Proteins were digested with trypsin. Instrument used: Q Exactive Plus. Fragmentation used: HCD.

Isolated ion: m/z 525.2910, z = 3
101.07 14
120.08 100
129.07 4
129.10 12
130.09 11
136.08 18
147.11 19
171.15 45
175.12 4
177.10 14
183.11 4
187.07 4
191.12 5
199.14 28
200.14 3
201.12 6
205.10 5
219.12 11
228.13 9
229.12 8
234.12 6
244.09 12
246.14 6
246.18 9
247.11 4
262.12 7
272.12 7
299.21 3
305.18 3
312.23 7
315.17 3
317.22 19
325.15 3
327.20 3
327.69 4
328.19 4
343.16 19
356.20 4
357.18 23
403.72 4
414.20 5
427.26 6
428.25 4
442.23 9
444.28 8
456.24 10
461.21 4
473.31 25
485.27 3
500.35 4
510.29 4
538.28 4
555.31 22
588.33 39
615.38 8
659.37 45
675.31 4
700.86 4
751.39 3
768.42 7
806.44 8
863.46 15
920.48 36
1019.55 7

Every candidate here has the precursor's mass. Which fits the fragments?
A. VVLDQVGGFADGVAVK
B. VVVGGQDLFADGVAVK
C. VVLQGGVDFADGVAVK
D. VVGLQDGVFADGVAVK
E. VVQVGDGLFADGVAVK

Answer: A, VVLDQVGGFADGVAVK. b and y ions matched to peaks: 16 for A, 10 for B, 11 for C, 10 for D and 11 for E.

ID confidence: confident
Annotated peaks:
ion	m/z
immonium Q	101.07
immonium F	120.08
y1-H2O	129.10
y1-NH3	130.09
y1	147.11
a2	171.15
GF-CO internal	177.10
AD internal	187.07
b2	199.14
QV-CO internal	200.14
LD-CO internal	201.12
GF internal	205.10
QV internal	228.13
LD internal	229.12
DQ internal	244.09
y2	246.18
GGF internal	262.12
DGV internal	272.12
y3-H2O	299.21
b3	312.23
y3	317.22
GVAV internal	327.20
VLD internal	328.19
DQV internal	343.16
LDQ internal	357.18
y8²⁺	403.72
b4	427.26
VLDQ internal	456.24
y5	473.31
b5-NH3	538.28
b5	555.31
y6	588.33
y7	659.37
b8-NH3	751.39
b8	768.42
y8	806.44
y9	863.46
y10	920.48
y11	1019.55